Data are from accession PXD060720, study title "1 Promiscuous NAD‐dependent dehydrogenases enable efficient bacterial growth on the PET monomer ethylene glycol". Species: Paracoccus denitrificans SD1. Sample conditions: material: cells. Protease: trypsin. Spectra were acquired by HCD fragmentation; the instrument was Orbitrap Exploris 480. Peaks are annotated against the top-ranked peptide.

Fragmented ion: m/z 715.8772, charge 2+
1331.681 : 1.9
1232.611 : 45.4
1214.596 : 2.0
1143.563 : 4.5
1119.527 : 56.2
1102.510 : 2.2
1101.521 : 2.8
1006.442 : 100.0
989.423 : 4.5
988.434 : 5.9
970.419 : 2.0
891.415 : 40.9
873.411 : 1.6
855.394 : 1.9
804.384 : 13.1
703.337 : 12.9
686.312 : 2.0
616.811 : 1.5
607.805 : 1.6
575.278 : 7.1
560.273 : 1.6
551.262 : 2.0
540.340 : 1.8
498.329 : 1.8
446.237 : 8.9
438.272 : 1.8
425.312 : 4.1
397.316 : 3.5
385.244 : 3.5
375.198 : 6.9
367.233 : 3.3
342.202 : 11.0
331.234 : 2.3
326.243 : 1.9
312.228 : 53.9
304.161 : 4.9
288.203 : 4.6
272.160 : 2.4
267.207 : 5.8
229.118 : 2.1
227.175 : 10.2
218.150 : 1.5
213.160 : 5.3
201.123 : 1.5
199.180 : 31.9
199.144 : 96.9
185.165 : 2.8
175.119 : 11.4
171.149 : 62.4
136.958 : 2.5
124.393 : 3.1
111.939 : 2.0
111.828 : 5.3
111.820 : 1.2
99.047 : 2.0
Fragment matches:
- y1 +R, 175.119
- y2 +E, 304.161
- y3 +A, 375.198
- y4 +A, 446.237
- y5 +E, 575.278
- y6 +Q, 703.337
- y7 +T, 804.384
- y8 +S, 891.415
- y9 +D, 1006.442
- y10 +I, 1119.527
- y10 2+, 560.273
- y11 +L, 1232.611
- y11 2+, 616.811
- y12 +V, 1331.681
- b2 +VV, 199.144
- b3 +L, 312.228
- b4 +I, 425.312
- b5 +D, 540.340
- y6-NH3, 686.312
- y8-H2O, 873.411
- y9-H2O, 988.434
- y9-NH3, 989.423
- y10-H2O, 1101.521
- y10-NH3, 1102.510
- y10-H2O 2+, 551.262
- y11-H2O, 1214.596
- y11-H2O 2+, 607.805
- a2, 171.149
- a4, 397.316
- internal VL-CO, 185.165
- internal LI-CO, 199.180
- internal ID-CO, 201.123
- internal VL, 213.160
- internal LI, 227.175
- internal ID, 229.118
- internal VLI, 326.243
- internal LID, 342.202
Peptide call: VVLIDSTQEAAER (very strong)
Elemental formula: C60H103N17O23; Explained intensity: 92%; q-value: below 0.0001; Protein match: 3-hydroxyacyl-CoA dehydrogenase (Pden_2871, A1B611); Protein positions: 347-359; Species: Paracoccus denitrificans; Observed mass: 1429.740 Da